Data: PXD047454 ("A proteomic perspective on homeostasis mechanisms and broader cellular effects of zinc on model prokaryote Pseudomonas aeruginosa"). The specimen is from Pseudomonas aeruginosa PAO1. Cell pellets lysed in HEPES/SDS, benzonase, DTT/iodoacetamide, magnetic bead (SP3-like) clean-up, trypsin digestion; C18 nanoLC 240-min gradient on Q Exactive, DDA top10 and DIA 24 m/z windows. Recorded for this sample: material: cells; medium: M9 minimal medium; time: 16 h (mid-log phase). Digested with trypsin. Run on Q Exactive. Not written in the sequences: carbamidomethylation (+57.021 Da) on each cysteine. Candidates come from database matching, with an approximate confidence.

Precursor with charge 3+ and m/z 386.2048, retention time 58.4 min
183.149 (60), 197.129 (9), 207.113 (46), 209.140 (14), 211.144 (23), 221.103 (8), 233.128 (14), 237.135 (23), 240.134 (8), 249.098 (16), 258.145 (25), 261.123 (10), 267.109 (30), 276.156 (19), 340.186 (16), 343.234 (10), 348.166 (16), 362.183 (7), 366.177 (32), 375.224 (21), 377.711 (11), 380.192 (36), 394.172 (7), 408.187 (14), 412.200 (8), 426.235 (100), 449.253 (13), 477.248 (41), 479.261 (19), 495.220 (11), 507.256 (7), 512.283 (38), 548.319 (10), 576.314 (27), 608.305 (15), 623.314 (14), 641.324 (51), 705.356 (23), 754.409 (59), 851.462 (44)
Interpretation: AAYPLEHVEK 99%
Intensity explained: 84%
Bond coverage: 6 of 9
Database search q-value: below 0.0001
From protein: Phosphoenolpyruvate carboxykinase (ATP) (pckA, Q9HTZ7)
Residues: 306-315
Organism: Pseudomonas aeruginosa
Precursor neutral mass: 1155.593 Da
Assigned peaks:
276.156 y2
375.224 y3
512.283 y4
641.324 y5
754.409 y6
377.711 y6++
851.462 y7
426.235 y7++
258.145 y2-H2O
623.314 y5-H2O
183.149 internal PL-CO
209.140 internal HV-CO
211.144 internal PL
233.128 internal YP-CO
237.135 internal HV
249.098 internal EH-H2O
261.123 internal YP
267.109 internal EH
340.186 internal PLE
348.166 internal EHV-H2O
362.183 internal LEH-H2O
366.177 internal EHV
380.192 internal LEH
477.248 internal PLEH
479.261 internal LEHV
495.220 internal EHVE
576.314 internal PLEHV
705.356 internal PLEHVE